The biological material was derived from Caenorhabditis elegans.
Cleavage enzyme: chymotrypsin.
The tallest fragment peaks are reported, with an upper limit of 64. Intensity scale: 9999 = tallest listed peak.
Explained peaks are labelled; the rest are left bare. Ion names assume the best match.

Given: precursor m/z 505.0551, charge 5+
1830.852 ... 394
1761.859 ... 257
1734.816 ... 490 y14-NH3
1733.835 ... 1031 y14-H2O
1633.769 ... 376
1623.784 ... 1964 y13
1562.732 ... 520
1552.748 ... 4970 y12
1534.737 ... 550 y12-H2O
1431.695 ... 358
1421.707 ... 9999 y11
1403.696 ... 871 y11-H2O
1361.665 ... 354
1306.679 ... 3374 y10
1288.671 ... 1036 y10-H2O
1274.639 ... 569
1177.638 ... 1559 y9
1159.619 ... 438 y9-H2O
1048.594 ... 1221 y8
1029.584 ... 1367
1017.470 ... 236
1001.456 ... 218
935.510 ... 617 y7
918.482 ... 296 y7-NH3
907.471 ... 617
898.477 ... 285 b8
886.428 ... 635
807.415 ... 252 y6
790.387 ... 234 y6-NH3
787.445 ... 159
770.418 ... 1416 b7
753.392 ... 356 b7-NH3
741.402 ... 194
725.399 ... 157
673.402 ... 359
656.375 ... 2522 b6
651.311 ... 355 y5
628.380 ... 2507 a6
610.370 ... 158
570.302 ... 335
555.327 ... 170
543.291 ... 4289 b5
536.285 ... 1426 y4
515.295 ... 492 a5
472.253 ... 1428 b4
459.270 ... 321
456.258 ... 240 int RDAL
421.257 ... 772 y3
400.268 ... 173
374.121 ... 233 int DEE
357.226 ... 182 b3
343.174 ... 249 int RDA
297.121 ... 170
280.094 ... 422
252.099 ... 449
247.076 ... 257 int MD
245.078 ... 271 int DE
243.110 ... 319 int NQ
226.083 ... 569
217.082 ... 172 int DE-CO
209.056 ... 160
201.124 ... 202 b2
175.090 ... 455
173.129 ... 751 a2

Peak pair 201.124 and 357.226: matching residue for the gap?
Gap of 156.102 observed, consistent with residue mass 156.101 for arginine (R).

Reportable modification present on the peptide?
No, there is none to report.

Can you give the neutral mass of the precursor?
From (m/z − 1.00728) × 5 we get 2520.239 Da.

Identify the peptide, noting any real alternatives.
#1 TVRDALNQAMDEEIKRDDRVF (confident)

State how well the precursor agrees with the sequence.
The calculated m/z is 505.0551, so the error is 0.0 ppm.

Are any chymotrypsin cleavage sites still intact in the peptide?
No cut occurred after L6, so the count is 1.

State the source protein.
Pyruvate dehydrogenase E1 component subunit beta, mitochondrial (pdhb-1, O44451), residues 26 to 46.

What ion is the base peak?
That's y11 at m/z 1421.707, in other words the last 11 residues (DEEIKRDDRVF), charge 1+.